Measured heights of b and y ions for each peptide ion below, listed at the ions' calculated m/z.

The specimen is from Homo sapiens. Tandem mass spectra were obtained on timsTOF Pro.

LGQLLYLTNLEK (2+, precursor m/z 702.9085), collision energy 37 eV
276.155 → 197 y2
299.171 → 934 b3
389.239 → 265 y3
412.255 → 599 b4
503.282 → 189 y4
525.340 → 177 b5
604.330 → 929 y5
688.403 → 250 b6
717.414 → 743 y6
801.487 → 158 b7
880.477 → 999 y7
993.562 → 141 y8
1106.646 → 267 y9
1234.704 → 70 y10
1291.726 → 107 y11

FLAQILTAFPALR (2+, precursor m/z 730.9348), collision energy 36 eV
261.160 → 579 b2
288.203 → 346 y2
332.197 → 548 b3
359.240 → 368 y3
456.293 → 931 y4
460.255 → 586 b4
573.340 → 180 b5
603.361 → 811 y5
674.398 → 683 y6
686.424 → 195 b6
775.446 → 992 y7
787.471 → 210 b7
858.508 → 240 b8
888.530 → 999 y8
1001.614 → 360 y9
1129.673 → 406 y10
1200.710 → 300 y11

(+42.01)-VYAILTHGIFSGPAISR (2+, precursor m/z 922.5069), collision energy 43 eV
305.150 → 677 b2
375.235 → 349 y3
376.187 → 718 b3
446.272 → 362 y4
489.271 → 999 b4
543.325 → 174 y5
600.346 → 402 y6
602.355 → 537 b5
687.378 → 429 y7
703.403 → 416 b6
834.447 → 342 y8
840.461 → 355 b7
897.483 → 208 b8
947.531 → 261 y9
1004.552 → 510 y10
1010.567 → 275 b9
1141.611 → 389 y11
1157.635 → 148 b10
1242.659 → 288 y12
1244.667 → 208 b11
1301.689 → 188 b12
1355.743 → 188 y13

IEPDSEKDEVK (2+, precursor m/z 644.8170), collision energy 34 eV
243.134 → 551 b2
246.181 → 751 y2
375.224 → 999 y3
490.251 → 372 y4
618.346 → 758 y5
747.388 → 523 y6
799.383 → 69 b7
834.420 → 379 y7
914.410 → 331 b8
949.447 → 951 y8
1043.453 → 372 b9
1046.500 → 917 y9
1175.543 → 69 y10

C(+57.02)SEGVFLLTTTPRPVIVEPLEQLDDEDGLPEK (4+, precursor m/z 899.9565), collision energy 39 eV
248.070 → 157 b2
276.155 → 204 y2
373.208 → 999 y3
377.113 → 419 b3
434.134 → 727 b4
486.292 → 419 y4
533.202 → 345 b5
543.314 → 690 y5
629.794 → 335 y11(2+)
658.341 → 225 y6
680.271 → 220 b6
694.315 → 209 y12(2+)
731.872 → 199 b13(2+)
787.383 → 256 y7
793.355 → 293 b7
799.383 → 63 y14(2+)
829.932 → 220 b15(2+)
863.905 → 324 y15(2+)
886.474 → 204 b16(2+)
902.410 → 256 y8
906.439 → 183 b8
936.008 → 345 b17(2+)
1000.530 → 324 b18(2+)
1007.487 → 52 b9
1017.437 → 293 y9
1108.534 → 131 b10
1130.521 → 110 y10
1170.119 → 293 b21(2+)
1194.618 → 58 y21(2+)
1258.580 → 115 y11
1290.691 → 398 b23(2+)
1387.622 → 58 y12

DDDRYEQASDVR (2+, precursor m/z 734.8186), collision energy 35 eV
274.187 → 999 y2
389.214 → 394 y3
502.189 → 408 b4
547.283 → 260 y5
665.253 → 148 b5
675.342 → 176 y6
794.295 → 345 b6
922.354 → 155 b7
967.448 → 760 y8
1080.423 → 176 b9
1195.450 → 387 b10

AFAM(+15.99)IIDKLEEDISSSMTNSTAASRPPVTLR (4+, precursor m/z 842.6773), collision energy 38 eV
290.150 → 484 b3
437.185 → 303 b4
498.801 → 272 y9(2+)
510.283 → 999 b9(2+)
534.320 → 218 y10(2+)
550.269 → 545 b5
574.805 → 285 b10(2+)
584.844 → 406 y11(2+)
628.359 → 412 y12(2+)
639.326 → 406 b11(2+)
663.353 → 400 b6
682.425 → 230 y6
685.381 → 484 y13(2+)
696.839 → 769 b12(2+)
735.905 → 587 y14(2+)
753.381 → 623 b13(2+)
778.380 → 79 b7
796.897 → 678 b14(2+)
801.425 → 436 y15(2+)
844.941 → 357 y16(2+)
888.457 → 818 y17(2+)
906.475 → 466 b8
931.973 → 733 y18(2+)
988.515 → 533 y19(2+)
1019.559 → 133 b9
1046.029 → 242 y20(2+)
1100.511 → 297 b20(2+)
1110.550 → 279 y21(2+)
1148.602 → 151 b10
1175.071 → 315 y22(2+)
1231.613 → 430 y23(2+)
1277.645 → 164 b11
1353.174 → 248 y25(2+)
1392.672 → 303 b12

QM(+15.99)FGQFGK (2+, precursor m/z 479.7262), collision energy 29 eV
276.101 → 57 b2
351.203 → 471 y3
423.170 → 297 b3
479.261 → 170 y4
536.283 → 688 y5
608.250 → 61 b5
683.351 → 999 y6
755.318 → 212 b6
812.340 → 122 b7
830.387 → 113 y7

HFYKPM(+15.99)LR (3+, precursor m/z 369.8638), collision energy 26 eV
285.135 → 206 b2
288.203 → 272 y2
435.238 → 396 y3
448.198 → 999 b3
467.236 → 627 b7(2+)
532.291 → 545 y4
660.386 → 570 y5

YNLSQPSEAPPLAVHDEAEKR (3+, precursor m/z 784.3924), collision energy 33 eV
278.114 → 734 b2
391.198 → 329 b3
442.715 → 600 y7(2+)
478.230 → 158 b4
503.294 → 436 y4
606.288 → 303 b5
632.336 → 126 y5
632.836 → 512 y11(2+)
681.362 → 999 y12(2+)
716.881 → 474 y13(2+)
824.918 → 449 y15(2+)
873.444 → 651 y16(2+)
884.422 → 253 y7
919.416 → 158 b8
937.474 → 386 y17(2+)
980.990 → 145 y18(2+)
1361.717 → 63 y12
1432.754 → 183 y13
1648.829 → 63 y15

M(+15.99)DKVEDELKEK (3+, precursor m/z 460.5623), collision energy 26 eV
259.171 → 620 y4(2+)
263.070 → 422 b2
276.155 → 542 y2
381.206 → 792 y6(2+)
391.165 → 672 b3
404.250 → 999 y3
488.718 → 551 b8(2+)
490.233 → 698 b4
495.261 → 388 y8(2+)
517.334 → 749 y4
559.309 → 500 y9(2+)
616.822 → 500 y10(2+)
619.276 → 396 b5
646.377 → 689 y5
734.303 → 431 b6
761.404 → 465 y6
863.345 → 86 b7
890.447 → 112 y7
976.429 → 207 b8
989.515 → 198 y8

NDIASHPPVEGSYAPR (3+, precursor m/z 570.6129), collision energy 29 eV
230.077 → 579 b2
253.640 → 290 y4(2+)
272.172 → 336 y2
343.161 → 189 b3
343.209 → 239 y3
414.198 → 550 b4
488.248 → 273 y9(2+)
506.272 → 46 y4
536.775 → 999 y10(2+)
559.267 → 558 b11(2+)
593.304 → 109 y5
605.304 → 290 y11(2+)
638.289 → 97 b6
648.820 → 382 y12(2+)
650.326 → 789 y6
684.339 → 285 y13(2+)
740.881 → 424 y14(2+)
779.368 → 197 y7
798.394 → 260 y15(2+)
878.437 → 42 y8
975.489 → 134 y9
1072.542 → 281 y10
1209.601 → 113 y11

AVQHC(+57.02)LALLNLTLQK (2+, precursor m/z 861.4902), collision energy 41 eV
275.171 → 593 y2
299.171 → 437 b3
388.255 → 722 y3
436.230 → 410 b4
489.303 → 638 y4
596.261 → 999 b5
602.387 → 459 y5
709.345 → 508 b6
716.430 → 406 y6
780.382 → 879 b7
829.514 → 839 y7
893.466 → 535 b8
942.598 → 357 y8
1006.550 → 232 b9
1013.635 → 294 y9
1120.593 → 317 b10
1126.719 → 308 y10
1233.677 → 245 b11
1286.750 → 205 y11
1334.725 → 223 b12
1423.809 → 352 y12
1447.809 → 201 b13

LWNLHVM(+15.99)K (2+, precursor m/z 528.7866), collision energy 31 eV
294.148 → 474 y2
300.171 → 666 b2
393.217 → 999 y3
414.214 → 333 b3
527.298 → 414 b4
530.276 → 737 y4
643.360 → 464 y5
664.357 → 202 b5
757.403 → 494 y6
763.425 → 323 b6
910.460 → 121 b7
943.482 → 373 y7